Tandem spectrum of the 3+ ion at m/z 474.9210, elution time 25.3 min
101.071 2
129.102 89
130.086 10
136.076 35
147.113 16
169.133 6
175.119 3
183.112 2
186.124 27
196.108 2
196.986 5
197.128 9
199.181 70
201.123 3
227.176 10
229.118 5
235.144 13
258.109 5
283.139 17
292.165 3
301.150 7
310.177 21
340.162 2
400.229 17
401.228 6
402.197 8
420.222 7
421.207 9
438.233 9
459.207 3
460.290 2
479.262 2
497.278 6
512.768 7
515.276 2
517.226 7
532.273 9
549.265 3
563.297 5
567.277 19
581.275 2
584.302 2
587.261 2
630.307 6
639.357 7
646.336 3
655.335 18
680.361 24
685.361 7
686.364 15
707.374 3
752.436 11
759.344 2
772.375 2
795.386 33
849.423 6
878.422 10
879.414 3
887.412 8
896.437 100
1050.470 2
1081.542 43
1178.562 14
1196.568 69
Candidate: IIDGKTDIEQYK
Certainty: very high, 99%
PTMs: none | Chemical formula: C63H103N15O22 | Calculated monoisotopic mass: 1421.7402 Da | Share of listed intensity explained: 80% | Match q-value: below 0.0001 | From protein: Ubiquitin-activating enzyme E1 1 (SMACR_01774, A0A8S9A3E3) | Position in protein: 892-903 | Neutral mass: 1421.741 Da | Order not shown by the fragments: none
Ion assignments:
- imm. Q, 101.071
- y1-H2O+, 129.102
- y1-NH3+, 130.086
- imm. Y, 136.076
- y1+, 147.113
- GK internal, 186.124
- a2+, 199.181
- ID-CO internal, 201.123
- b2+, 227.176
- ID internal, 229.118
- EQ internal, 258.109
- y2-H2O+, 292.165
- DGK internal, 301.150
- y2+, 310.177
- DGKT internal, 402.197
- y3-H2O+, 420.222
- y3-NH3+, 421.207
- y3+, 438.233
- TDIE internal, 459.207
- y8++, 512.768
- y9-H2O++, 532.273
- y4-H2O+, 549.265
- y4+, 567.277
- b11-NH3++, 630.307
- y11-H2O++, 646.336
- y11++, 655.335
- y5+, 680.361
- y6+, 795.386
- y7-H2O+, 878.422
- y7-NH3+, 879.414
- y7+, 896.437
- y9+, 1081.542
- y10-H2O+, 1178.562
- y10+, 1196.568

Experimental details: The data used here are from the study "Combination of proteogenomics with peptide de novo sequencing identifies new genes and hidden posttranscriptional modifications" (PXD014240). The biological source of the sample is Sordaria macrospora. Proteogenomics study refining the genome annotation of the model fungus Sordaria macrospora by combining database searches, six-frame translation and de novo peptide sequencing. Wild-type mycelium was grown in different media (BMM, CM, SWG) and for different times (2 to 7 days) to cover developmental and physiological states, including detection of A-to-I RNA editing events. Sample conditions: strain: R19027 (wild type); genotype: wild type; genome: PRJNA391581; material: mycelium; time: 7 days; medium: BMM liquid medium; method: trypsin digestion, pH 8. Protease for the digest: trypsin.